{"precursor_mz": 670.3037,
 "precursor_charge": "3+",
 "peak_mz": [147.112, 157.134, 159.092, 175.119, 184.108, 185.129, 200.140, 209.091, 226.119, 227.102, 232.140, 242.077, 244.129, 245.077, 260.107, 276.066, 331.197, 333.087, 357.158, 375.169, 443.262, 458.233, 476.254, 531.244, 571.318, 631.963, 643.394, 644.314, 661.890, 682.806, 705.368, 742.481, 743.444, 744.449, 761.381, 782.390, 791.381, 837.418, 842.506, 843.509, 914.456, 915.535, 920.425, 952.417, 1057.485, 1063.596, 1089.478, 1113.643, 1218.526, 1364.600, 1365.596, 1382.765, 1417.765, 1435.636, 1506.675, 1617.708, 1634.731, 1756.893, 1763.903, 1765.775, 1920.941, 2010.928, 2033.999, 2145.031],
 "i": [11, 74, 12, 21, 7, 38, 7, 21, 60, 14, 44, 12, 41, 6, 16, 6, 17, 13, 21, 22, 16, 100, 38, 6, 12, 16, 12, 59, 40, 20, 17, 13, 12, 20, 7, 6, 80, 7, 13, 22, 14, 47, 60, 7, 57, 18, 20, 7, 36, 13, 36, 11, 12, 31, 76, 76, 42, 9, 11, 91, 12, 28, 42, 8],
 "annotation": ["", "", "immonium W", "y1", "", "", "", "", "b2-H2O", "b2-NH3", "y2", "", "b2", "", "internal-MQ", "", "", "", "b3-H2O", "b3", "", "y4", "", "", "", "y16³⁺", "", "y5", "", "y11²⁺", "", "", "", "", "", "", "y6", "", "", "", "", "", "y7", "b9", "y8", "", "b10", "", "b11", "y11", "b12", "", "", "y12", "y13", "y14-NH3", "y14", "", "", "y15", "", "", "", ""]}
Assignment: DKMQAASGYHEFWPEGR, confident, 99%
Modified residues: none
Molecular formula: C89H125N25O27S
Theoretical neutral mass: 2007.8897 Da
Precursor error: -0.2 ppm
Cleavages seen: 13 of 16
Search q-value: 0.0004
Protein match: Arginine kinase 1 (NEMVEDRAFT_v1g79604, A7RER2)
Measured neutral mass: 2007.889 Da
Order not fixed by the main ion series: S7-Y9, P14-E15

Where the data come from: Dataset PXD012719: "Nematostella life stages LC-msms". Species sampled: Nematostella vectensis. Digested with trypsin. The measurements were made on Q Exactive. The software merged each recognised isotope cluster into one peak at charge 1.